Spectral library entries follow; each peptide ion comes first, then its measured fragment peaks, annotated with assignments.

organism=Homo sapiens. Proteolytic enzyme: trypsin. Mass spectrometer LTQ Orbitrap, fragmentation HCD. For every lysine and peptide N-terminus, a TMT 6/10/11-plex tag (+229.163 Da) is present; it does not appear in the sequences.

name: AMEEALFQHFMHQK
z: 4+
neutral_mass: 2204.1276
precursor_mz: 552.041
Mz: [110.0714,120.0810,157.1337,165.1025,220.1196,221.1040,230.1707,244.1569,248.1145,249.0987,257.1400,266.1259,269.1077,273.2129,276.1348,285.1353,299.1715,299.6729,301.2079,308.1772,308.6782,321.2010,350.1972,351.6872,364.1944,372.6985,373.1998,373.7010,376.2764,395.1832,396.1668,398.1653,399.7133,400.2141,404.2541,408.2161,408.7184,409.2199,413.1939,416.1758,432.2488,460.2550,487.3084,504.3352,507.2799,514.2967,515.3013,528.7849,533.2963,561.2919,583.8084,584.3040,641.3940,662.3387,666.3475,690.3340,733.3758,745.3909,746.3965,761.3710,772.4348,817.4331,874.4554,919.5027]
h: [999,843,67,109,53,60,444,53,67,175,128,87,49,61,61,162,67,106,249,52,91,120,51,48,127,64,203,262,480,55,125,114,89,145,63,58,161,286,208,67,347,66,132,502,57,74,93,165,138,560,62,121,355,208,78,867,129,65,66,541,276,91,160,172]
ann: ["imm(H)","imm(F)",null,null,null,null,"cleaved tag","y2-17^2+",null,null,"internal HF-28","internal QH","internal MH","a1","internal FQ","internal HF",null,null,"b1",null,null,"y3^2+",null,null,null,null,null,null,"y1",null,null,null,null,null,"a2",null,null,null,"internal FQH","internal HFM","b2","y5^2+","y2-17","y2",null,null,null,"y6^2+","a3","b3",null,"y7-17^2+","y3","a4","y8^2+","b4","a5",null,null,"b5","y4",null,"b6","y5"]
P(correct): 0.99

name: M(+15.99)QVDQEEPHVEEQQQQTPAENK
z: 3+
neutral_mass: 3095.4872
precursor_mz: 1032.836
Mz: [110.0714,166.0612,207.1241,230.1704,235.1192,240.0981,241.0825,257.1249,313.2078,334.1879,376.2758,377.2069,387.2562,441.2669,463.2303,488.7356,490.3192,505.2643,512.3393,540.3370,592.2750,604.3322,619.3620,624.3160,638.3122,655.3625,656.8173,670.3113,673.8459,687.8470,690.3967,705.8489,719.3588,720.3422,752.3691,783.4199,784.3663,784.8705,787.4514,816.8886,844.4797,847.4204,848.4046,849.3907,880.9177,881.4180,884.4673,888.4971,912.4638,945.4504,976.4575,999.5372,1000.5282,1009.4781,1013.5156,1016.5609,1041.5052,1077.5088,1105.5034,1127.5934,1138.5560,1144.6188,1272.6761,1275.6136]
h: [214,71,377,501,361,85,60,62,51,73,183,64,50,73,64,59,286,63,48,80,76,103,156,138,331,328,64,169,73,79,74,49,122,115,112,129,51,54,999,86,63,82,64,62,76,90,59,254,247,51,93,79,46,44,115,110,600,47,311,67,45,65,50,59]
ann: ["imm(H)",null,"internal PH-28","cleaved tag","internal PH",null,null,"internal QQ",null,"internal PHV","y1","b1",null,"b2-64","internal EPHV",null,"y2","b2",null,"b3-64","internal PHVEE","b3","y3",null,null,"b4-64",null,"b9^2+",null,null,"y4",null,"b4",null,null,"b5-64","b11^2+","b11^2+ M+1","y5",null,null,"b5",null,null,null,null,null,"y6","b6-64",null,"b6","y7-17",null,null,null,"y7","b7-64","a7","b7","y8-17","b8-64","y8","y9","b9-64"]
P(correct): 0.99

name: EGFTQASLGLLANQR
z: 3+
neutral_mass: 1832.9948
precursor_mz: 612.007
Mz: [110.0714,120.0809,136.0758,143.1180,158.0926,171.1129,173.1286,175.1191,201.1237,212.1032,230.1140,230.1705,243.1092,248.1811,252.0980,258.1452,269.1247,284.1972,286.1517,303.1779,323.6738,331.2181,332.1871,332.6805,343.2558,359.2132,376.2761,383.1674,387.7032,400.1946,416.2347,417.2182,432.2275,445.7630,450.2901,464.2875,471.2307,480.3135,488.2581,513.8216,535.3087,563.3032,583.8190,601.3424,620.3177,634.3413,636.3570,646.3406,648.3401,664.3513,681.3781,697.8735,714.4266,764.4142,771.4482,774.3970,792.4099,863.4463,884.5325,932.4682,950.4788,971.5637,1042.6022,1120.5856]
h: [321,814,74,98,86,71,148,357,69,107,67,404,70,331,63,73,113,98,144,76,428,76,132,131,62,124,131,79,161,129,380,179,80,62,162,273,66,103,559,124,216,839,111,530,70,71,106,426,178,488,134,61,205,112,999,81,505,240,193,387,247,193,86,142]
ann: [null,"imm(F)",null,"internal LG-28","y1-17","internal LG","internal SL-28","y1","internal SL","internal TQ-18","internal TQ","cleaved tag","internal NQ",null,null,"internal SLG",null,"internal LGL","y2-17","y2",null,"a1",null,null,null,"b1",null,null,null,"y3-17","b2","y3",null,null,null,null,"y4-17",null,"y4",null,"a3","b3",null,"y5",null,null,"y12^2+","b4-18",null,"b4",null,null,"y6","a5","y7","b5-18","b5","b6","y8","b7-18","b7","y9","y10","b9"]
P(correct): 0.99

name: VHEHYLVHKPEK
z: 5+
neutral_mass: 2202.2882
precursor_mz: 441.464
Mz: [110.0713,120.0809,136.0758,157.1259,158.0925,170.1207,173.1496,175.1192,175.1564,186.1531,188.1598,199.1078,219.6551,229.1673,230.1705,233.6527,234.1681,248.1811,249.0988,249.1598,267.1094,273.1349,273.2123,298.1743,301.2434,301.6891,313.2439,329.2390,330.2706,343.2540,352.7057,366.7033,375.2127,376.2761,386.2607,415.7980,433.2976,434.2379,437.7534,438.3024,448.2355,466.2985,473.3293,480.3194,487.3061,489.3611,490.3184,490.7788,502.3419,504.7774,505.3189,535.6758,536.0023,537.8316,548.8506,554.3123,567.3441,582.3555,582.8561,583.8596,595.3391,602.3721,659.3840,732.3989]
h: [999,44,117,23,25,49,24,83,27,24,41,34,62,34,981,22,18,279,23,22,26,18,18,29,58,56,34,111,40,21,132,257,21,278,40,19,27,127,33,24,211,91,59,62,30,25,27,42,22,111,124,50,44,42,46,33,22,23,27,28,74,200,20,31]
ann: ["imm(H)",null,"imm(Y)",null,null,null,null,null,null,null,null,null,null,null,"cleaved tag","b2^2+",null,null,"internal HE-18",null,"internal HE",null,null,"b3^2+","a1","y3^2+",null,"b1",null,null,null,"b4^2+",null,"y1",null,null,null,null,null,"a2","b5^2+","b2",null,"y4^2+","y2-18",null,null,null,null,"b6^2+","y2",null,null,null,"y5^2+","b7^2+","a3",null,null,null,"b3","y3",null,"b4"]
P(correct): 0.99

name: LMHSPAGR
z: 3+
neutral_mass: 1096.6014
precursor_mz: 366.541
Mz: [110.0713,112.0871,115.0867,116.0707,120.0809,141.1023,157.0975,158.0925,169.0972,170.1208,172.0605,172.1081,173.1497,175.1191,175.1565,179.0930,185.0921,188.1601,200.6190,215.1138,226.1186,229.1672,230.1705,232.1406,243.1458,247.1973,248.1811,269.1064,286.1510,289.2079,292.1838,303.1777,303.6592,305.1616,306.1809,315.2596,324.2103,326.6935,331.2188,338.2076,339.2346,340.1984,343.2546,345.1973,360.5376,374.7330,375.2197,376.2757,382.2186,383.2030,386.2970,400.2307,423.2356,446.2995,462.2522,471.2632,471.7640,474.2951,485.2920,487.2627,487.3042,583.3569,606.3127,676.3131]
h: [999,54,31,38,75,52,33,80,44,16,15,28,29,204,41,22,25,35,67,37,25,26,468,35,15,17,268,17,33,16,39,145,19,17,14,121,15,21,24,19,59,18,396,15,31,27,21,87,17,39,22,233,20,66,15,14,19,389,16,80,15,21,17,16]
ann: ["imm(H)","imm(R-17)",null,null,null,"internal PA-28","internal SP-28","y1-17","internal PA",null,null,null,null,"y1",null,null,"internal SP",null,"y4^2+","y2-17","internal PAG",null,"cleaved tag","y2",null,null,null,"internal MH","y3-17",null,null,"y3","y6-18^2+",null,"b3^2+","a1",null,null,null,null,null,null,"b1",null,"precursor-18^3+",null,null,null,"y4-18","y4-17",null,"y4",null,"a2","b7^2+",null,null,"b2",null,"y5",null,"a3","y6-18",null]
P(correct): 0.99

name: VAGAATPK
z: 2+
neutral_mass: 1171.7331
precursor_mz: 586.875
Mz: [110.0713,136.0760,158.1289,158.1363,173.1497,175.1192,175.1563,176.1597,188.1596,213.0876,229.1676,230.1703,248.1807,273.2122,297.6824,301.2080,301.2434,303.2238,316.2002,319.2091,329.2386,331.2174,358.2287,376.2757,400.2757,415.2508,417.2679,427.2508,429.3026,433.2973,445.2609,457.2974,463.3076,472.3251,473.3286,489.3595,500.3401,513.2873,522.7891,528.3335,530.3505,550.3184,554.8326,558.3455,574.3789,578.3161,594.3558,596.3597,599.3710,645.4111,659.4275,700.4182,716.4486,741.3799,773.4694,844.5092,943.5681,998.6055,1013.5802,1014.6116,1015.6263,1016.5436,1016.6118,1017.5395]
h: [132,17,19,17,32,56,48,93,79,18,28,999,96,44,20,67,142,19,38,18,164,62,51,249,80,45,39,23,22,58,207,126,36,18,411,21,48,28,49,66,137,47,18,32,64,31,32,50,76,49,36,65,18,21,45,83,17,17,44,48,89,28,54,36]
ann: [null,null,null,null,null,null,null,null,null,null,null,"cleaved tag",null,null,null,null,"a1",null,null,null,"b1",null,null,"y1","b2",null,null,null,"a3",null,null,"b3",null,null,"y2",null,"a4",null,null,"b4",null,null,null,null,"y3",null,null,null,"b5","y4",null,"b6","y5",null,"y6","y7",null,null,null,null,null,null,null,null]
P(correct): 0.99